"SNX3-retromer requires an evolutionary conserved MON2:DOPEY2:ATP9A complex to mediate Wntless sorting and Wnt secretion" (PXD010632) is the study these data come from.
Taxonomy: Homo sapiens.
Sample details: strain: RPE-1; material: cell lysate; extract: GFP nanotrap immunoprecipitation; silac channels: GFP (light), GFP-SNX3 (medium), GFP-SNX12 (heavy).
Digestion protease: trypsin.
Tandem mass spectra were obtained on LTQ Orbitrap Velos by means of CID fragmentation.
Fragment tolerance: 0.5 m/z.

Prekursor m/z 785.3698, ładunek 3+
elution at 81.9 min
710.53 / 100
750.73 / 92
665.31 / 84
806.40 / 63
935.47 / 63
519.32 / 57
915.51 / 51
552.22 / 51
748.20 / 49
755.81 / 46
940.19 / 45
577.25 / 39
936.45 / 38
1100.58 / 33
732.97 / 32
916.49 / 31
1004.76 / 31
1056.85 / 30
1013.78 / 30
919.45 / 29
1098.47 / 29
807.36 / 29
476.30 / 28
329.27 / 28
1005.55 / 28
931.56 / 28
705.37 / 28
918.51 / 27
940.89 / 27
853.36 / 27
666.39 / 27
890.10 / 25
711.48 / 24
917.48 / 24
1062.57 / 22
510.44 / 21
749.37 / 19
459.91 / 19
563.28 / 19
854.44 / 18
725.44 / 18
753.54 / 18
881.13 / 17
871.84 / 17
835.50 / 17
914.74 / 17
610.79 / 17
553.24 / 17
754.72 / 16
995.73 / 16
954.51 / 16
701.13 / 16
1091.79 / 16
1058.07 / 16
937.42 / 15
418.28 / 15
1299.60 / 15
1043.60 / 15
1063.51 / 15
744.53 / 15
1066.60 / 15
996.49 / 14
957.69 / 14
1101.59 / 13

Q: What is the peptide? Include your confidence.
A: HGDEIITSTTSNYETQTFSSK[Label:13C(6)15N(2)]
Certainty: very strong
Runners-up: nothing close

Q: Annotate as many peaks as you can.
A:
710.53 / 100 [b13²⁺]
750.73 / 92 [unassigned]
665.31 / 84 [b6]
806.40 / 63 [y7]
935.47 / 63 [y8]
519.32 / 57 [b10-H2O²⁺]
915.51 / 51 [unassigned]
552.22 / 51 [b5]
748.20 / 49 [unassigned]
755.81 / 46 [unassigned]
940.19 / 45 [b17²⁺]
577.25 / 39 [y5]
936.45 / 38 [y8+i]
1100.58 / 33 [b20²⁺]
732.97 / 32 [unassigned]
916.49 / 31 [unassigned]
1004.76 / 31 [unassigned]
1056.85 / 30 [b19²⁺]
1013.78 / 30 [unassigned]
919.45 / 29 [unassigned]
1098.47 / 29 [y9]
807.36 / 29 [y7+i]
476.30 / 28 [y4]
329.27 / 28 [y3]
1005.55 / 28 [unassigned]
931.56 / 28 [unassigned]
705.37 / 28 [y6]
918.51 / 27 [unassigned]
940.89 / 27 [unassigned]
853.36 / 27 [b8]
666.39 / 27 [b6+i]
890.10 / 25 [unassigned]
711.48 / 24 [unassigned]
917.48 / 24 [unassigned]
1062.57 / 22 [unassigned]
510.44 / 21 [unassigned]
749.37 / 19 [unassigned]
459.91 / 19 [unassigned]
563.28 / 19 [unassigned]
854.44 / 18 [b8+i]
725.44 / 18 [unassigned]
753.54 / 18 [unassigned]
881.13 / 17 [unassigned]
871.84 / 17 [unassigned]
835.50 / 17 [unassigned]
914.74 / 17 [unassigned]
610.79 / 17 [unassigned]
553.24 / 17 [b5+i]
754.72 / 16 [unassigned]
995.73 / 16 [unassigned]
954.51 / 16 [b9]
701.13 / 16 [unassigned]
1091.79 / 16 [unassigned]
1058.07 / 16 [unassigned]
937.42 / 15 [unassigned]
418.28 / 15 [unassigned]
1299.60 / 15 [y11]
1043.60 / 15 [unassigned]
1063.51 / 15 [unassigned]
744.53 / 15 [unassigned]
1066.60 / 15 [unassigned]
996.49 / 14 [unassigned]
957.69 / 14 [unassigned]
1101.59 / 13 [unassigned]

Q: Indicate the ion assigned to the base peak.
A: Peak at m/z 710.53, assigned b13²⁺: the first 13 residues (HGDEIITSTTSNY), charge 2+.

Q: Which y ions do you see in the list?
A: y3, y4, y5, y6, y7, y8, y9 and y11.

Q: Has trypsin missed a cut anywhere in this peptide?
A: Zero.

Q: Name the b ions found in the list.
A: b5, b6, b8, b9, b13, b17, b19 and b20.